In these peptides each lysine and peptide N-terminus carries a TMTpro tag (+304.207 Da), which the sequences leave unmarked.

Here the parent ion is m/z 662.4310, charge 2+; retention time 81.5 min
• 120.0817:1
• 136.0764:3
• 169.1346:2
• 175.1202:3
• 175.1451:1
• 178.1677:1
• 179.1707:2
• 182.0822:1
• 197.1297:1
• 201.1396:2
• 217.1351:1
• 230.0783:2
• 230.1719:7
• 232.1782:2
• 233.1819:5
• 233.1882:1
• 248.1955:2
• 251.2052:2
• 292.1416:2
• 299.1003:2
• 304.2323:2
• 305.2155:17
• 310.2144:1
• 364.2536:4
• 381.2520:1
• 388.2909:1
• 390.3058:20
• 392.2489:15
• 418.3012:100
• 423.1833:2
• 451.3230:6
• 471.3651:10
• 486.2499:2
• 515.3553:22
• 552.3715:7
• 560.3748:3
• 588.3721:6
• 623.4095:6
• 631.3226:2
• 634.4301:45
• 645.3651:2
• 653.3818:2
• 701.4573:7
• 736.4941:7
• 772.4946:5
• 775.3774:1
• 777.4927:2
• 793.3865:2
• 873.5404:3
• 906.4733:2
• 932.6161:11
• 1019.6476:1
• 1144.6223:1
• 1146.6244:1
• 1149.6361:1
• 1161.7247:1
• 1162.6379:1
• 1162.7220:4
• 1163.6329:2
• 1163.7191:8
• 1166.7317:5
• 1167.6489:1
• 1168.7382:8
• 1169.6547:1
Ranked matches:
1) SPVLATK 95%
Modifications: only the fixed ones
Mass error: +4.2 ppm
Matched intensity: 25%
Protein's organism: Mus musculus
Assigned peaks:
y1	451.3230
y2	552.3715
y3	623.4095
y4	736.4941
y6	932.6161
b1	392.2489
b3	588.3721
b4	701.4573
b5	772.4946
b6	873.5404
a1	364.2536
a3	560.3748
internal-PVL	310.2144
internal-PVLA	381.2520
tag ion	305.2155

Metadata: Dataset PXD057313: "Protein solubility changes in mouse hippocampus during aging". The origin of the sample is Mus musculus. Experimental condition: run type: fraction series; material: hippocampus; fraction: 7. Digestion enzyme: trypsin. The instrument in this experiment was Orbitrap Exploris 480; ions were fragmented by HCD.